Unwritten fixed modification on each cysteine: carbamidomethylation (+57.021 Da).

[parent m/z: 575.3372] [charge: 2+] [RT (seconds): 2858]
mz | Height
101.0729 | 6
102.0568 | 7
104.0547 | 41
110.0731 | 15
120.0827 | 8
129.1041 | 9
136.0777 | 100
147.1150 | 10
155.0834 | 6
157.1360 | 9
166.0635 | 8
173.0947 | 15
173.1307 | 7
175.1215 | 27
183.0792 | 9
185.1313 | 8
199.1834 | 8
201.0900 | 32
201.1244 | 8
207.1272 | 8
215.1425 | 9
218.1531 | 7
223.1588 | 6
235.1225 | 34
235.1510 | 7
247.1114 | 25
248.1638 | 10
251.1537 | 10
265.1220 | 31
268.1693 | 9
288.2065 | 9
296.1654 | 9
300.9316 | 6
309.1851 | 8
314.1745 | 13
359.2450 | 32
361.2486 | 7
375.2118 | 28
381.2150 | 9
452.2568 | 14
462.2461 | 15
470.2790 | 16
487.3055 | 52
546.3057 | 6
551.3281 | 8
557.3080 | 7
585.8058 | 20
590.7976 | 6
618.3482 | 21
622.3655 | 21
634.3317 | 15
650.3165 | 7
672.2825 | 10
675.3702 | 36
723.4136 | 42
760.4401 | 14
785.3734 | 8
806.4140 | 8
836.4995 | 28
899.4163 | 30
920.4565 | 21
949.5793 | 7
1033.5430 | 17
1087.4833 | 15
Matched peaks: {"y_1": 147.1150, "y_2": 218.1531, "y_3": 381.2150, "y_4": 452.2568, "y_5": 551.3281, "y_6": 622.3655, "y_7": 723.4136, "y_8": 836.4995, "y_9": 949.5793, "b_2": 201.0900, "b_3": 314.1745, "y_1-H2O": 129.1041, "y_2-NH3": 201.1244, "b_2-H2O": 183.0792, "b_3-H2O": 296.1654, "a_1": 102.0568, "a_2": 173.0947, "imm Y": 136.0777}
Putative IDs:
* EAILTAVAYAK (prob. 99%)
Modifications: none
Chemical formula: C53H88N12O16
Monoisotopic mass: 1148.6441 Da
Backbone bonds with an ion: 9 of 10
Taxon: Brochothrix thermosphacta
Neutral mass: 1148.660 Da
Order taken from the database: E1-A2
Likely also present: EYYPHLNMGMQAIR, charge 3, m/z 574.95; its peaks: y_1 175.1215, y_2 288.2065, y_3 359.2450, y_4 487.3055, y_5 618.3482, y_6 675.3702, y_7 806.4140, y_8 920.4565, y_9 1033.5430

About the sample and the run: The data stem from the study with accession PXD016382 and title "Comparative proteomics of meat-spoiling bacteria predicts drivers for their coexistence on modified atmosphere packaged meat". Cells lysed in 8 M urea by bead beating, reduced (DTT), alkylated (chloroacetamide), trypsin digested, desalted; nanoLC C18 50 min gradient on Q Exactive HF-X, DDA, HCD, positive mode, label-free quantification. Digestion of the proteins employed trypsin. Which instrument and fragmentation? Q Exactive HF-X and HCD.